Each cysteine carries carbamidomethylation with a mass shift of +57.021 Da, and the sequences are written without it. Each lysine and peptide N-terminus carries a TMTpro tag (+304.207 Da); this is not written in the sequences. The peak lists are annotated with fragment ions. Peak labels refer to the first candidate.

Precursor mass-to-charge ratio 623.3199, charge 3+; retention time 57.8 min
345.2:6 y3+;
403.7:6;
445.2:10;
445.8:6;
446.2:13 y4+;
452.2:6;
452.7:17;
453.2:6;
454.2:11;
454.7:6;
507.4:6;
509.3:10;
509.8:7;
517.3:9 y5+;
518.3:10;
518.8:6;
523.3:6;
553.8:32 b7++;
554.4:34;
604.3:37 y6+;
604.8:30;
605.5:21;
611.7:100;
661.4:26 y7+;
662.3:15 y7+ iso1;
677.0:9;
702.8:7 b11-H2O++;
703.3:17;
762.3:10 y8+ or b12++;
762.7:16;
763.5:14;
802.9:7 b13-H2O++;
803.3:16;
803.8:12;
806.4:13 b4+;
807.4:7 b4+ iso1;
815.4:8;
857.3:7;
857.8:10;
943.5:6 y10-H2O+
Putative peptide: EDWATQATGSATVAR (confident, 99%)
Modified residues: only the fixed ones; Mass error: -0.9 ppm; Species: Streptomyces formicae; Measured neutral mass: 1866.938 Da; Order taken from the database: E1-A4, T5-A7, V13-R15

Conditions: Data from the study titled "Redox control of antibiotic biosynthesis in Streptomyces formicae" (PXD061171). This one is from Streptomyces formicae. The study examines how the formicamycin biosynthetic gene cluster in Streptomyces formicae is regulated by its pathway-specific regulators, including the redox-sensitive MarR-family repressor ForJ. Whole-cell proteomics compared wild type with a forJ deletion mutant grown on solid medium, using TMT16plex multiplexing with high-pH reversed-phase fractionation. The sample: material: whole-cell biomass; medium: SFM agar; time: 5 days growth. Peptides were generated by digestion with trypsin. Fragmentation by CID; spectra measured on Orbitrap Eclipse. Expect fragment mass errors of up to 0.5 m/z.